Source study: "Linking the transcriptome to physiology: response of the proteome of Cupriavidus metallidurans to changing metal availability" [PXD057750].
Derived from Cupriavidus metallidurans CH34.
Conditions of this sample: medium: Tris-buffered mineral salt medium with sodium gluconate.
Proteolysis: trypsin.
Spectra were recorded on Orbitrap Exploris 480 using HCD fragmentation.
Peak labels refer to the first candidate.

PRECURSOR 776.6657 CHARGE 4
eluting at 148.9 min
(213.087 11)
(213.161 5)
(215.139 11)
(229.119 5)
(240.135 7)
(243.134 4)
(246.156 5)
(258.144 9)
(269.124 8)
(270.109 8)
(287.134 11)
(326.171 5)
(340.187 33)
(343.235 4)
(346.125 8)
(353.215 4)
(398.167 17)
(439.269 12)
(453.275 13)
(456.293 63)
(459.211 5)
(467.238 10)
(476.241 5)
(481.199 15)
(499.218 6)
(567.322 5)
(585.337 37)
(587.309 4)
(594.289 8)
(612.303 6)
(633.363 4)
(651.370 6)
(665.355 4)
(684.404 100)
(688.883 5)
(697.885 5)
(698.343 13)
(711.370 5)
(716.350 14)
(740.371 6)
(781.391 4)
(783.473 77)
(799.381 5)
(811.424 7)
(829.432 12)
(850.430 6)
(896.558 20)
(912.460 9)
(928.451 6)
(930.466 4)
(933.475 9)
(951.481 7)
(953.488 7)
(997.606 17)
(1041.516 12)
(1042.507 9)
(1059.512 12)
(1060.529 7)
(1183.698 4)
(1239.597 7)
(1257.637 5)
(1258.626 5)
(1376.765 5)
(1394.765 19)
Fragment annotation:
246.156 → y2 +AR
456.293 → y4 +PL
585.337 → y5 +E
684.404 → y6 +V
783.473 → y7 +V
896.558 → y8 +L
997.606 → y9 +T
1394.765 → y13
697.885 → y13++
258.144 → b3 +LGS
587.309 → b6 +LSE
716.350 → b7 +E
829.432 → b8 +I
1059.512 → b10 +TE
439.269 → y4-NH3
567.322 → y5-H2O
1376.765 → y13-H2O
688.883 → y13-H2O++
240.135 → b3-H2O
353.215 → b4-H2O
698.343 → b7-H2O
811.424 → b8-H2O
912.460 → b9-H2O
1041.516 → b10-H2O
213.087 → int. PD
213.161 → int. LV
215.139 → int. IT
229.119 → int. VE
243.134 → int. EI
269.124 → int. GQT-H2O
270.109 → int. PDG
287.134 → int. GQT
326.171 → int. LPD
340.187 → int. PIE
346.125 → int. SEE
398.167 → int. PDGQ
453.275 → int. PIEL
459.211 → int. LSEE
499.218 → int. PDGQT
612.303 → int. PDGQTL
651.370 → int. PTPIEL
665.355 → int. PIELPD
Best match: LGSLSEEITEPTPIELPDGQTLVVEPLAR
Confidence: 99%
Mods: none; Intensity explained: 82%; Backbone bonds with an ion: 13 of 28; Source protein: Glutamate-cysteine ligase (gshA, Q1LRU8); Residues: 129-157; Precursor neutral mass: 3102.634 Da; Order taken from the database: L1-S3, L4-E6, T9-E10, P11-L16, P17-Q20, P26-L27, A28-R29